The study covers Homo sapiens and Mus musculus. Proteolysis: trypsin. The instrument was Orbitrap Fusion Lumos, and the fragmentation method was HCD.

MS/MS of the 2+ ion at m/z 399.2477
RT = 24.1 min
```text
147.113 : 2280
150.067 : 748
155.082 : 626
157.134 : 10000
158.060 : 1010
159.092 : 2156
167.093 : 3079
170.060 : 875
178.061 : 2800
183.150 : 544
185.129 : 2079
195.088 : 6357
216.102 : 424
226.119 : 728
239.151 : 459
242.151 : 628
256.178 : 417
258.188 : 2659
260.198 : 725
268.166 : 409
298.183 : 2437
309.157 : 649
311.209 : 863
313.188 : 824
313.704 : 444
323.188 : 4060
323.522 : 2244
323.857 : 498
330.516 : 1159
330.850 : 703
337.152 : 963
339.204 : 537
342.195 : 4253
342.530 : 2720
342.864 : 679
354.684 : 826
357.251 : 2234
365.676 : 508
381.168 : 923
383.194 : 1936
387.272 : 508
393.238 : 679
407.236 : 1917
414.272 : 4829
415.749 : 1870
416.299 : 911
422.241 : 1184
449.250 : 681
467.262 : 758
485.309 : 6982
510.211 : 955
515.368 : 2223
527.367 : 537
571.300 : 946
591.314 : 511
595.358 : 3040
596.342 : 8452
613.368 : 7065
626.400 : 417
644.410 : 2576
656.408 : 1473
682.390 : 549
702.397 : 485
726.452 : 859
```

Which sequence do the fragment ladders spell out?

Since the precursor at m/z 399.2477 has charge 2+, its neutral mass is 796.481 Da.

y series, C-terminal end first, starting from the mass of water plus a proton (19.018):
y1 147.113: +128.095 = K
y2 260.198: +113.085 = L/I
y3 357.251: +97.053 = P
y4 414.272: +57.021 = G
y5 485.309: +71.037 = A
y6 613.368: +128.059 = Q
y7 726.452: +113.084 = L/I
Last y ion to MH+: 71.04 = A

b series | from N-terminus | start H+ (1.007):
b2 185.129: +184.122 = tentatively A + L/I, order unknown
b3 313.188: +128.059 = Q

matched_peptide = ALQAGPLK; calculated_mass = 796.481 Da. These steps cannot tell L from I.

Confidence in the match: confident
Interpreted peaks: 147.113 y1, 260.198 y2, 357.251 y3, 414.272 y4, 485.309 y5, 613.368 y6, 726.452 y7, 185.129 b2, 313.188 b3, 596.342 y6-NH3, 157.134 a2, 226.119 internal-AGP, 268.166 internal-GPL, 339.204 internal-AGPL